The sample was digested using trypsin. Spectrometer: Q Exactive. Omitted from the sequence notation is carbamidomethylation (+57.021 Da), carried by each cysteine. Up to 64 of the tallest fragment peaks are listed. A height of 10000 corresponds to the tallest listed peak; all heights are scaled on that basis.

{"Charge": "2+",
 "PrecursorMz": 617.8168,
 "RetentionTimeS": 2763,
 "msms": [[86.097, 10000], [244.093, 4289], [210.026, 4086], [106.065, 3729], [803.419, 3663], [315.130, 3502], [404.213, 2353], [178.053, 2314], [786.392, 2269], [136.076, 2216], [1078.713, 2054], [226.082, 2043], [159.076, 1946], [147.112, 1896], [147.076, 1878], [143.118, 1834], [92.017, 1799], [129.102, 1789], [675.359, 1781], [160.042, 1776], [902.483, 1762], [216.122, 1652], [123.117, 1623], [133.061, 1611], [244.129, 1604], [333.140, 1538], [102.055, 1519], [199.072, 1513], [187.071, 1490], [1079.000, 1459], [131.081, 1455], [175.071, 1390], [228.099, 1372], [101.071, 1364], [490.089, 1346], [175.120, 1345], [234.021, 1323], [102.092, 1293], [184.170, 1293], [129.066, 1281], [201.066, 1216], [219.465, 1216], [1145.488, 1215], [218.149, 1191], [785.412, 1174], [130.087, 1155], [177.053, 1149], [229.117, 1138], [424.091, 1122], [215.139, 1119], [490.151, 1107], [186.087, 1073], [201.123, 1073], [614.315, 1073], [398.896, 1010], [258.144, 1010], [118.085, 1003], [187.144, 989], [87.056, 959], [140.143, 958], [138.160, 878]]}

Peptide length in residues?
Its length is 13 residues.

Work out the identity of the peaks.
y1 = 147.11; y2 = 218.15; y4 = 404.21; y7 = 675.36; y8 = 803.42; y9 = 902.48; b2 = 175.07; b4 = 333.14; y1-H2O = 129.10; y1-NH3 = 130.09; y2-NH3 = 201.12; y8-H2O = 785.41; y8-NH3 = 786.39; b3-H2O = 244.09; b4-H2O = 315.13; a2 = 147.08; internal SAV = 258.14; imm. L/I = 86.10; imm. Q = 101.07

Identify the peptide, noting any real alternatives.
SSSAVQSALN(deam)AAK
How sure: 95%

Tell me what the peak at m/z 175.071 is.
The peak at m/z 175.071 comes from b2, that is, the first 2 residues (SS), charge 1+.

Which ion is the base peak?
Ion: imm. L/I. m/z: 86.097. Corresponds to the immonium ion of leucine or isoleucine.

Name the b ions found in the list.
b2 and b4.

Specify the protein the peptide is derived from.
Glycerol kinase (glpK, I7FVN6), residues 55 to 67.